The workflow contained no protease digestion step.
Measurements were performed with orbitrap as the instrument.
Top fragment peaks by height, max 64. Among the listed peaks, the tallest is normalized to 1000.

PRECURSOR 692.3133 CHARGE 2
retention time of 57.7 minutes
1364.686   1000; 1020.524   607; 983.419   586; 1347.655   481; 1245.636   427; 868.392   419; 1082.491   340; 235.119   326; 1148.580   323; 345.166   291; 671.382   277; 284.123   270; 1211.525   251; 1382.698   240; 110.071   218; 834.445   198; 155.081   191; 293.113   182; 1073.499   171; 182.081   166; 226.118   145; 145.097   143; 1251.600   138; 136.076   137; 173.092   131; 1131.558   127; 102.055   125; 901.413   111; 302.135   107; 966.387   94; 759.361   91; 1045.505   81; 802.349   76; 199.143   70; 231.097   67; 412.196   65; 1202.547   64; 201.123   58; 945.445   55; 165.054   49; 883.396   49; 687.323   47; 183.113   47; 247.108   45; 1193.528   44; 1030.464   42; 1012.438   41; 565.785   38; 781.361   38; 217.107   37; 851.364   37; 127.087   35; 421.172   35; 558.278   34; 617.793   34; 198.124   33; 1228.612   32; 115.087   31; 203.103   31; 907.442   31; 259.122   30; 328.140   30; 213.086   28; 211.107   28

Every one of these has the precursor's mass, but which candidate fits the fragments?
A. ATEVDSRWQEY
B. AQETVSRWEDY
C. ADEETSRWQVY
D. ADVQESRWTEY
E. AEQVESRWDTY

Choice A (ATEVDSRWQEY).

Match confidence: confident, 99%
Ions assigned: 102.055 = immonium E, 136.076 = immonium Y, 145.097 = a2, 155.081 = b2-H2O, 173.092 = b2, 182.081 = y1, 284.123 = b3-H2O, 293.113 = y2-H2O, 302.135 = b3, 421.172 = y3-H2O, 558.278 = int SRWQ, 759.361 = b7, 781.361 = y5, 851.364 = y6-NH3, 868.392 = y6, 945.445 = b8, 966.387 = y7-NH3, 983.419 = y7, 1045.505 = a9, 1073.499 = b9, 1082.491 = y8, 1193.528 = y9-H2O, 1202.547 = b10, 1211.525 = y9
Probable co-eluting peptide: HPQWYPARQSL, charge 2, m/z 691.85; its peaks: 235.119 = b2, 671.382 = y6, 834.445 = y7, 1020.524 = y8, 1148.580 = y9, 1245.636 = y10, 1251.600 = b10